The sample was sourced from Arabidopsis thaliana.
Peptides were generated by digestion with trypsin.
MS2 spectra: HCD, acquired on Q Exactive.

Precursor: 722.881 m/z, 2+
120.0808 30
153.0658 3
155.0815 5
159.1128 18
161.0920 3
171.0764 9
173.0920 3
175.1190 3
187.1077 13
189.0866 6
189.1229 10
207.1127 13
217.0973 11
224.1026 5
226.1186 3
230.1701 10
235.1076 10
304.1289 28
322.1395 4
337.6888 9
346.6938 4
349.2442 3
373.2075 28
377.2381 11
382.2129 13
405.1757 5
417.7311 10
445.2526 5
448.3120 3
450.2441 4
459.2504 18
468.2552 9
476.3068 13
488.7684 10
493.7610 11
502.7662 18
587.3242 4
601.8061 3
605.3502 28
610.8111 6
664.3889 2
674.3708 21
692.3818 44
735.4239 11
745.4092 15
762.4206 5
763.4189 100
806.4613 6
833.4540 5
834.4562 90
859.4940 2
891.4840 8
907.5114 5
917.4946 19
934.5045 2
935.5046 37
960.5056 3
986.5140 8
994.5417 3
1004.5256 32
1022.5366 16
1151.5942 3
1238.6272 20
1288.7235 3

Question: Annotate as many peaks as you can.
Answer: 189.1229 [y2 +VA], 377.2381 [b1 +(tmt)-F], 476.3068 [b2 +V], 605.3502 [b3 +E], 692.3818 [b4 +S], 763.4189 [b5 +A], 834.4562 [b6 +A], 935.5046 [b7 +T], 1022.5366 [b8 +S], 674.3708 [b4-H2O], 745.4092 [b5-H2O], 917.4946 [b7-H2O], 1004.5256 [b8-H2O], 1151.5942 [b9-H2O], 1238.6272 [b10-H2O], 349.2442 [a1], 448.3120 [a2], 664.3889 [a4], 735.4239 [a5], 806.4613 [a6], 907.5114 [a7], 994.5417 [a8], 155.0815 [AT-H2O internal], 159.1128 [SV-CO internal], 161.0920 [TS-CO internal], 171.0764 [TS-H2O internal], 173.0920 [AT internal], 187.1077 [SV internal], 189.0866 [TS internal], 207.1127 [SF-CO internal], 217.0973 [SF-H2O internal], 235.1076 [SF internal], 304.1289 [SFS-H2O internal], 322.1395 [SFS internal], 120.0808 [F immonium], 230.1701 [intact tag]

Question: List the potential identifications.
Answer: (tmt)-FVESAATSFSVA
How sure: near certain

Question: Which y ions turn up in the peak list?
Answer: y2.